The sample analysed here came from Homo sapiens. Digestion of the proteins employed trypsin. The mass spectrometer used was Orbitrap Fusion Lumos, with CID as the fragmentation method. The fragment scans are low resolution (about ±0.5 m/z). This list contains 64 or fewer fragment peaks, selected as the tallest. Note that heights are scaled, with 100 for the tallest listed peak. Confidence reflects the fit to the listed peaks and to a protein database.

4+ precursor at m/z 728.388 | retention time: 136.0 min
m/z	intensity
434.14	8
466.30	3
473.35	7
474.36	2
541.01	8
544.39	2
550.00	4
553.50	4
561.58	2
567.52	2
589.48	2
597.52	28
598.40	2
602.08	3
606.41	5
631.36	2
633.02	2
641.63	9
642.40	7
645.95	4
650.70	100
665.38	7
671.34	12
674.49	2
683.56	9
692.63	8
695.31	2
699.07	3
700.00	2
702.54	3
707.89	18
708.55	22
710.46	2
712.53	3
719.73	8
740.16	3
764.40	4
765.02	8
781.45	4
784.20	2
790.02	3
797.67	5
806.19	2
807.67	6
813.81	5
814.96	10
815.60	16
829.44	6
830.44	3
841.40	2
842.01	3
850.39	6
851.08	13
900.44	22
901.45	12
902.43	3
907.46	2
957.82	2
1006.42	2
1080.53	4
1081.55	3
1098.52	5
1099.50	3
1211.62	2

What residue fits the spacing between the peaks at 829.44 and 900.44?
The step is 71.00; alanine (A) has residue mass 71.04 and matches it.

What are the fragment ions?
y2+ (473.35), y3+ (544.39), y4+ (631.36), y10++ (650.70), y11++ (707.89), y12++ (764.40), y13++ (814.96), y17+++ (671.34), b4+ (829.44), b5+ (900.44), b7+ (1098.52), b8+ (1211.62), b10++ (692.63), b7-H2O+ (1080.53), y2+ isotope (474.36), b4+ isotope (830.44), b5+ isotope (901.45), b7-H2O+ isotope (1081.55), b7+ isotope (1099.50)

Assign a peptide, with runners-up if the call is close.
(tmt)-YC(cam)FEAPTLATLDPPHTVHSAPK(tmt)
Assignment confidence: high, 99%
Not ruled out: -

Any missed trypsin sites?
Missed cleavages: none.

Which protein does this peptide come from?
DNA repair and recombination protein RAD54B (RAD54B, Q9Y620), residues 86 to 107.

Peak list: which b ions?
b4, b5, b7, b8 and b10.

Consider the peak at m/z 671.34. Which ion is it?
The peak at m/z 671.34 is y17+++: the last 17 residues (PTLATLDPPHTVHSAPK), charge 3+.